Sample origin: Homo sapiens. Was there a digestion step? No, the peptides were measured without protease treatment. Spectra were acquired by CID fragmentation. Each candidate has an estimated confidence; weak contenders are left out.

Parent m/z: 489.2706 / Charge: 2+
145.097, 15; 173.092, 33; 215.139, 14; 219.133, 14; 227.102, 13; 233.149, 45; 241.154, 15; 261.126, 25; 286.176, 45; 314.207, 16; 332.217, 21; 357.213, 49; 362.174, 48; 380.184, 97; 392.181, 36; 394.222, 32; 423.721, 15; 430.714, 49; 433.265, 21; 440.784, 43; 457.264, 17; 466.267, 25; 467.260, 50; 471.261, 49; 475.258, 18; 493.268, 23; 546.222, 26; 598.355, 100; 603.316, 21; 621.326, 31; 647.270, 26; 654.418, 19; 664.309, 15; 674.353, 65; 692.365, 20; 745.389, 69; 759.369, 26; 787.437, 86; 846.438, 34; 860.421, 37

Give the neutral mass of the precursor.
The value is 976.527 Da, the product of (m/z − 1.00728) and 2.

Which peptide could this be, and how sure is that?
* TALAQIM(ox)TI | 99%

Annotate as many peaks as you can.
233.149 y2+, 380.184 y3+, 493.268 y4+, 621.326 y5+, 692.365 y6+, 173.092 b2+, 286.176 b3+, 357.213 b4+, 598.355 b6+, 745.389 b7+, 846.438 b8+, 215.139 y2-H2O+, 362.174 y3-H2O+, 475.258 y4-H2O+, 603.316 y5-H2O+, 674.353 y6-H2O+, 787.437 y7-H2O+, 467.260 b5-H2O+, 145.097 a2+, 261.126 internal IM(ox)

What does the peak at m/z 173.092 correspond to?
The peak at m/z 173.092 belongs to b2+, i.e. the first 2 residues (TA), charge 1+.